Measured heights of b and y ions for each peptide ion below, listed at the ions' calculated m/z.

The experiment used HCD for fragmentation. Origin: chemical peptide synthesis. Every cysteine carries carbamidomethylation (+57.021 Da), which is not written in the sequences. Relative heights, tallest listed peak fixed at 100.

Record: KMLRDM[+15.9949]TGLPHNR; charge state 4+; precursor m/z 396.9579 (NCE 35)
175.1190 / 34 "y1";
213.6140 / 13 "y3^2+";
262.1404 / 65 "y4^2+";
289.1619 / 24 "y2";
347.1932 / 3 "y6^2+";
426.2208 / 48 "y3";
442.5630 / 2 "y11^3+";
446.7226 / 3 "b7^2+";
475.2333 / 3 "b8^2+";
486.2431 / 3 "y12^3+";
523.2736 / 100 "y4";
531.7754 / 2 "b9^2+";
606.7988 / 1 "y10^2+";
636.3576 / 3 "y5";
663.3408 / 4 "y11^2+";
693.3791 / 4 "y6"

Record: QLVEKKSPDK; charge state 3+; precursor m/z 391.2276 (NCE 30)
147.1128 / 84 "y1";
262.1397 / 22 "y2";
351.7109 / 22 "y6^2+";
359.1925 / 87 "y3";
416.2322 / 16 "y7^2+";
446.2245 / 100 "y4";
465.7664 / 60 "y8^2+";
574.3195 / 43 "y5";
702.4145 / 16 "y6"

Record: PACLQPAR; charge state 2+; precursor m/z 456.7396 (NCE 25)
169.0972 / 39 "b2";
175.1190 / 7 "y1";
246.1561 / 1 "y2";
329.1278 / 32 "b3";
343.2088 / 48 "y3";
372.6947 / 12 "y6^2+";
408.2133 / 3 "y7^2+";
442.2119 / 11 "b4";
471.2674 / 36 "y4";
570.2704 / 16 "b5";
584.3515 / 41 "y5";
738.3604 / 2 "b7";
744.3821 / 100 "y6";
815.4193 / 66 "y7"

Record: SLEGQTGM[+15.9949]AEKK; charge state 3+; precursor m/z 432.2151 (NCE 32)
147.1128 / 44 "y1";
201.1234 / 94 "b2";
275.2078 / 49 "y2";
330.1660 / 4 "b3";
340.1758 / 12 "y6^2+";
390.6996 / 17 "y7^2+";
404.2504 / 9 "y3";
454.7289 / 12 "y8^2+";
475.2875 / 20 "y4";
483.2397 / 80 "y9^2+";
547.7610 / 100 "y10^2+";
604.3030 / 14 "y11^2+";
622.3229 / 12 "y5";
679.3444 / 53 "y6";
780.3920 / 69 "y7"

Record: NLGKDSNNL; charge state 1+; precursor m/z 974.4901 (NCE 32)
228.1343 / 60 "b2";
285.1557 / 28 "b3";
413.2507 / 16 "b4";
528.2776 / 84 "b5";
615.3097 / 45 "b6";
690.3417 / 36 "y6";
729.3526 / 55 "b7";
747.3632 / 100 "y7";
843.3955 / 35 "b8";
860.4472 / 16 "y8"

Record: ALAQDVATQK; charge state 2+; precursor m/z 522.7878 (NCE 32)
147.1128 / 5 "y1";
185.1284 / 72 "b2";
256.1656 / 10 "b3";
275.1714 / 8 "y2";
376.2191 / 21 "y3";
384.2242 / 1 "b4";
395.2087 / 6 "y7^2+";
430.7273 / 7 "y8^2+";
447.2562 / 23 "y4";
487.2693 / 2 "y9^2+";
499.2511 / 2 "b5";
546.3246 / 22 "y5";
598.3195 / 1 "b6";
661.3515 / 60 "y6";
789.4101 / 36 "y7";
860.4472 / 100 "y8";
973.5313 / 2 "y9"

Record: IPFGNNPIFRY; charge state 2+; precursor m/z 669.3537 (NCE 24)
182.0812 / 1 "y1";
211.1441 / 7 "b2";
338.1823 / 4 "y2";
358.2125 / 3 "b3";
415.2340 / 1 "b4";
485.2507 / 3 "y3";
529.2769 / 2 "b5";
564.2853 / 8 "y9^2+";
578.8167 / 9 "b10^2+";
598.3348 / 1 "y4";
612.8116 / 100 "y10^2+";
643.3198 / 5 "b6";
695.3875 / 11 "y5";
740.3726 / 1 "b7";
809.4304 / 3 "y6";
853.4567 / 2 "b8";
923.4734 / 2 "y7";
980.4948 / 6 "y8";
1000.5251 / 1 "b9";
1127.5632 / 11 "y9";
1224.6160 / 3 "y10"